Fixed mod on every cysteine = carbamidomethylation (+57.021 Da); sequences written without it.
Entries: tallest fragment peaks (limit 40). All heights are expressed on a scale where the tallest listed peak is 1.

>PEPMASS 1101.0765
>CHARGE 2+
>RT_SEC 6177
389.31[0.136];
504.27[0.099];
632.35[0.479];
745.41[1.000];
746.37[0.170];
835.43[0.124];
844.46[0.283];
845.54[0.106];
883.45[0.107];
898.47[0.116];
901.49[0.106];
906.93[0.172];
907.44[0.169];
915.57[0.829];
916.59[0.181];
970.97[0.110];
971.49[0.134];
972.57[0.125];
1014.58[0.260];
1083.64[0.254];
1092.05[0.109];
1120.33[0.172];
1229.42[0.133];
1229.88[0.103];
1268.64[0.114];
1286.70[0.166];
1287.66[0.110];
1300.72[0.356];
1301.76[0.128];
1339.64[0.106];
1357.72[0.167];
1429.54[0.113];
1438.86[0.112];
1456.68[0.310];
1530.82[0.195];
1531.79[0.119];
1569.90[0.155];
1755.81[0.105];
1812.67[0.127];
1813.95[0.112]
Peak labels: y4+ = 504.27, y5+ +Q = 632.35, y6+ +I = 745.41, y7+ +V = 844.46, y8+ +A = 915.57, y9+ +V = 1014.58, y11+ +QS = 1229.88, y12+ +A = 1300.72, y14+ +TE = 1530.82, y16+ +PQ = 1755.81, y17++ +G = 906.93, y18++ +Q = 971.49, b8+ = 901.49, b12+ = 1286.70, b13+ +A = 1357.72, b14+ +V = 1456.68, b15+ +I = 1569.90, y8-NH3+ = 898.47, y10-H2O+ = 1083.64, b8-H2O+ = 883.45, b12-H2O+ = 1268.64, b13-H2O+ = 1339.64, y3+ or b3+ = 389.31, p-H2O++ = 1092.05, y6+ isotope = 746.37, y7+ isotope = 845.54, y8+ isotope = 916.59, b12+ isotope = 1287.66, y12+ isotope = 1301.76, y14+ isotope = 1531.79
Leading candidate: FLQGPQTEAQSVAVIQDTLR (firm)
Monoisotopic mass: 2200.1488 Da
Precursor mass error: -4.7 ppm
Share of listed intensity explained: 84%
Backbone bonds with an ion: 12 of 19
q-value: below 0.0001
Organism: Prymnesium parvum
Stretches of unproven order: F1-L2, P5-Q6, T7-E8, Q10-S11, D17-R20

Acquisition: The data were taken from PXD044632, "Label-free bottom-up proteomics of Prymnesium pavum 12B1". Sample: Prymnesium parvum. Conditions of this sample: strain: 12B1; material: lyophilized cell pellet; extract: tryptic peptides (urea/SDS lysate). The protease used was trypsin. Fragment spectra were generated by CID and measured on Orbitrap Fusion. Fragment tolerance: 0.5 m/z.